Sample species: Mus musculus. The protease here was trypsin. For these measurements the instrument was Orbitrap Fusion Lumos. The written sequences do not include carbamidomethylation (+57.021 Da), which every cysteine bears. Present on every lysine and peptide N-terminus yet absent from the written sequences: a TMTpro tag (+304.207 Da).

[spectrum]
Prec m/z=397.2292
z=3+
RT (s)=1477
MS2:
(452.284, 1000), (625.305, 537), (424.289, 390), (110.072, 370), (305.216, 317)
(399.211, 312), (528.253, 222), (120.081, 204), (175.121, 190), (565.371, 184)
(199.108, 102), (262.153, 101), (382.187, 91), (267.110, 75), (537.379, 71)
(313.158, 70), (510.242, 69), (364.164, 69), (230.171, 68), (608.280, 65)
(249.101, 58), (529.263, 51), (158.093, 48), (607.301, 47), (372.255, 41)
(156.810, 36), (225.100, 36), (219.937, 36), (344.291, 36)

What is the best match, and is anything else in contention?
#1 FIPEHSR | 99%

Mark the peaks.
452.284	b1
625.305	y5
424.289	a1
110.072	Imm-H
305.216	tag ion
399.211	y3
528.253	y4
120.081	Imm-F
175.121	y1
565.371	b2
262.153	y2
382.187	y3-NH3
267.110	internal EH
537.379	a2
313.158	y5(2+)
510.242	y4-H2O
364.164	internal PEH
608.280	y5-NH3
249.101	internal EH-H2O
158.093	y1-NH3
607.301	y5-H2O
225.100	internal HS